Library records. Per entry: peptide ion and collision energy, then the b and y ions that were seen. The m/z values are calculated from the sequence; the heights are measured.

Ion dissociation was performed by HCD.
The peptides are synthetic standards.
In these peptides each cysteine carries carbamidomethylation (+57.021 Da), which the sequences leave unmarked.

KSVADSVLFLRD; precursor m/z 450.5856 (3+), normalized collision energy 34
216.134(10) <b2>
275.653(50) <y4^2+>
290.146(70) <y2>
315.203(30) <b3>
332.195(30) <y5^2+>
403.230(430) <y3>
501.267(110) <b5>
550.298(1000) <y4>
588.299(330) <b6>
663.382(650) <y5>
687.367(270) <b7>
762.451(20) <y6>
800.451(30) <b8>

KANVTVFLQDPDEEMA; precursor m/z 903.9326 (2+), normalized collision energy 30
200.139(61) <b2>
221.095(530) <y2>
314.182(91) <b3>
350.138(91) <y3>
413.251(439) <b4>
514.298(258) <b5>
558.806(45) <b10^2+>
613.367(955) <b6>
664.846(45) <b12^2+>
691.260(606) <y6>
729.367(136) <b13^2+>
760.435(591) <b7>
793.888(76) <b14^2+>
806.287(136) <y7>
873.519(485) <b8>
934.346(61) <y8>
1001.578(485) <b9>
1047.430(45) <y9>
1116.605(1000) <b10>
1194.498(45) <y10>
1328.684(76) <b12>
1457.727(45) <b13>

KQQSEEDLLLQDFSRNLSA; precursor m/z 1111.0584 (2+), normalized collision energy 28
177.087(20) <y2>
257.161(270) <b2>
385.219(290) <b3>
404.214(20) <y4>
472.251(110) <b4>
560.315(180) <y5>
601.294(240) <b5>
647.347(320) <y6>
730.337(240) <b6>
794.416(900) <y7>
845.364(750) <b7>
909.442(950) <y8>
958.448(430) <b8>
966.477(340) <b16^2+>
982.982(80) <y17^2+>
1023.019(1000) <b17^2+>
1037.501(810) <y9>
1047.011(200) <y18^2+>
1066.535(700) <b18^2+>
1071.532(560) <b9>
1150.585(880) <y10>
1184.616(350) <b10>
1263.669(400) <y11>
1312.674(120) <b11>
1376.753(260) <y12>
1427.701(60) <b12>
1491.780(30) <y13>

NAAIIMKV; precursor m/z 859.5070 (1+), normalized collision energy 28
186.087(130) <b2>
246.181(150) <y2>
257.124(480) <b3>
370.208(1000) <b4>
377.222(170) <y3>
483.293(500) <b5>
490.306(220) <y4>
603.390(110) <y5>
614.333(160) <b6>
674.427(50) <y6>
742.428(80) <b7>

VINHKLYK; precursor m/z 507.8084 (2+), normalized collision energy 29
147.113(266) <y1>
213.160(253) <b2>
310.176(165) <y2>
327.203(38) <b3>
344.711(25) <y5^2+>
401.732(418) <y6^2+>
423.260(89) <y3>
434.756(51) <b7^2+>
458.274(418) <y7^2+>
464.262(89) <b4>
551.355(165) <y4>
592.357(165) <b5>
688.414(240) <y5>
705.441(203) <b6>
802.457(1000) <y6>
868.504(177) <b7>
915.541(89) <y7>

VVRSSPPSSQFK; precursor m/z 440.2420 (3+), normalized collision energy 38
147.113(160) <y1>
199.144(50) <b2>
255.140(30) <y4^2+>
265.158(40) <b5^2+>
294.181(250) <y2>
313.685(90) <b6^2+>
347.182(20) <y6^2+>
355.245(120) <b3>
395.708(20) <y7^2+>
422.240(20) <y3>
442.277(100) <b4>
509.272(140) <y4>
529.309(1000) <b5>
596.304(210) <y5>
693.357(280) <y6>
790.409(20) <y7>

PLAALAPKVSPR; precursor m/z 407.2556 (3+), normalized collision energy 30
175.119(60) <y1>
211.144(220) <b2>
272.172(50) <y2>
282.181(150) <b3>
293.687(40) <y5^2+>
342.214(480) <y6^2+>
353.218(180) <b4>
359.204(190) <y3>
377.732(170) <y7^2+>
434.274(110) <y8^2+>
458.272(440) <y4>
466.302(90) <b5>
469.793(170) <y9^2+>
505.311(470) <y10^2+>
537.340(50) <b6>
561.853(220) <y11^2+>
586.367(200) <y5>
683.420(1000) <y6>
754.457(300) <y7>
867.541(90) <y8>
938.578(70) <y9>
1009.615(10) <y10>

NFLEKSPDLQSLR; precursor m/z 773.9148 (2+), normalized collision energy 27
175.119(110) <y1>
262.119(500) <b2>
375.203(540) <b3>
504.245(290) <b4>
616.378(240) <y5>
632.340(130) <b5>
643.359(360) <y11^2+>
716.893(120) <y12^2+>
719.372(330) <b6>
828.457(690) <y7>
915.489(1000) <y8>
931.452(120) <b8>
1043.584(620) <y9>
1172.627(520) <y10>
1285.711(150) <y11>

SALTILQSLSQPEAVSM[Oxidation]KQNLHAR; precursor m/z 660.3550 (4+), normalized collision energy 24
159.076(100) <b2>
272.160(130) <b3>
373.208(170) <b4>
383.215(10) <y3>
486.292(120) <b5>
499.593(380) <y13^3+>
542.279(20) <y14^3+>
550.785(40) <y9^2+>
571.290(60) <y15^3+>
599.376(70) <b6>
600.319(40) <y10^2+>
608.984(40) <y16^3+>
610.342(10) <y5>
635.838(90) <y11^2+>
637.995(80) <y17^3+>
680.681(160) <y18^3+>
700.359(50) <y12^2+>
718.376(270) <y19^3+>
727.435(40) <b7>
738.401(10) <y6>
748.886(1000) <y13^2+>
756.071(50) <y20^3+>
789.753(60) <y21^3+>
812.915(80) <y14^2+>
814.467(40) <b8>
822.100(10) <b23^3+>
827.448(30) <y22^3+>
856.431(320) <y15^2+>
912.973(80) <y16^2+>
956.489(310) <y17^2+>
1020.518(80) <y18^2+>
1077.060(30) <y19^2+>

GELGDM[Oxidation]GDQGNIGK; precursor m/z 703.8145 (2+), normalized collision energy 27
147.113(70) <y1>
187.071(260) <b2>
204.134(480) <y2>
300.155(120) <b3>
317.218(150) <y3>
357.177(50) <b4>
431.261(50) <y4>
468.216(70) <y9^2+>
472.204(50) <b5>
488.283(170) <y5>
525.730(60) <y10^2+>
554.240(170) <y11^2+>
610.782(1000) <y12^2+>
616.341(160) <y6>
619.239(60) <b6>
675.304(20) <y13^2+>
676.261(10) <b7>
731.368(70) <y7>
788.390(370) <y8>
791.288(40) <b8>
919.346(20) <b9>
935.425(220) <y9>
976.368(20) <b10>
1050.452(160) <y10>
1090.411(60) <b11>
1107.474(560) <y11>
1203.495(90) <b12>
1220.558(80) <y12>
1260.516(20) <b13>

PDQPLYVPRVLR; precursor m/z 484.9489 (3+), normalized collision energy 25
175.119(34) <y1>
213.087(136) <b2>
341.146(169) <b3>
370.250(34) <y6^2+>
451.782(34) <y7^2+>
508.324(51) <y8^2+>
556.851(1000) <y9^2+>
620.880(390) <y10^2+>
678.393(475) <y11^2+>

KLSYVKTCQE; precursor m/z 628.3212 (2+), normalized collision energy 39
148.060(286) <y1>
242.186(500) <b2>
276.119(429) <y2>
329.218(214) <b3>
436.150(357) <y3>
492.282(214) <b4>
537.197(143) <y4>
591.350(286) <b5>
665.292(1000) <y5>
764.361(357) <y6>
927.424(143) <y7>
1014.456(357) <y8>
1127.540(71) <y9>

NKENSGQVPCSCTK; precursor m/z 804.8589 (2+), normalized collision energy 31
147.113(50) <y1>
243.145(100) <b2>
248.160(40) <y2>
372.188(150) <b3>
408.191(50) <y3>
486.231(50) <b4>
495.223(90) <y4>
573.263(30) <b5>
630.284(20) <b6>
655.254(40) <y5>
747.837(80) <y13^2+>
752.307(1000) <y6>
758.343(50) <b7>
851.375(130) <y7>
857.411(210) <b8>
979.434(20) <y8>
1036.455(120) <y9>
1114.495(20) <b10>
1123.487(90) <y10>
1237.530(130) <y11>
1366.573(130) <y12>